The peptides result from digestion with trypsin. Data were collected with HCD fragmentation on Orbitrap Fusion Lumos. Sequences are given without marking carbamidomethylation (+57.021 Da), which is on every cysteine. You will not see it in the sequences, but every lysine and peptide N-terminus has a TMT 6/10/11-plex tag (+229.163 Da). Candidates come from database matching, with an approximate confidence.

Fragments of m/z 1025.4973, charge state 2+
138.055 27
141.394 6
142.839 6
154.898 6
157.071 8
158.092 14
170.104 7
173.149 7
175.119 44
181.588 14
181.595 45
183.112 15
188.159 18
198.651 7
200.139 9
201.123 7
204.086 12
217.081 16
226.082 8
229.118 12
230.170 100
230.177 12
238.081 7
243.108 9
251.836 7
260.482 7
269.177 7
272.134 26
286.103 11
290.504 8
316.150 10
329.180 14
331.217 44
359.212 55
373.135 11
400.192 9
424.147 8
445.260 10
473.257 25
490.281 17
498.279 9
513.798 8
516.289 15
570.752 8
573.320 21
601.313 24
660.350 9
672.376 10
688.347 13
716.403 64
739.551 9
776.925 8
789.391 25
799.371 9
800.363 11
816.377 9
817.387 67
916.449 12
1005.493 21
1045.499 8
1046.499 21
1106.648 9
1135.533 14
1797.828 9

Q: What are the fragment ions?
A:
158.09: y1-NH3
175.12: y1
183.11: TV-H2O internal
201.12: TV internal
217.08: SE internal
229.12: EV internal
230.17: tag ion
243.11: NQ internal
272.13: y2-NH3
316.15: SEV internal
329.18: TVQ internal
331.22: a1
359.21: b1
445.26: a2
473.26: b2
498.28: y4-H2O
516.29: y4
573.32: a3
601.31: b3
660.35: a4
688.35: b4
716.40: y6
789.39: a5
799.37: b5-H2O
800.36: b5-NH3
817.39: b5
916.45: b6
1005.49: y9
1045.50: b7

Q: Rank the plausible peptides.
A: ENQSEVESSDTVQVNR
How sure: confident

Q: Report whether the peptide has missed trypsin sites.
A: Count: 0.

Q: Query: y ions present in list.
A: y1, y4, y6 and y9.

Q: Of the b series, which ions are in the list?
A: b1, b2, b3, b4, b5, b6 and b7.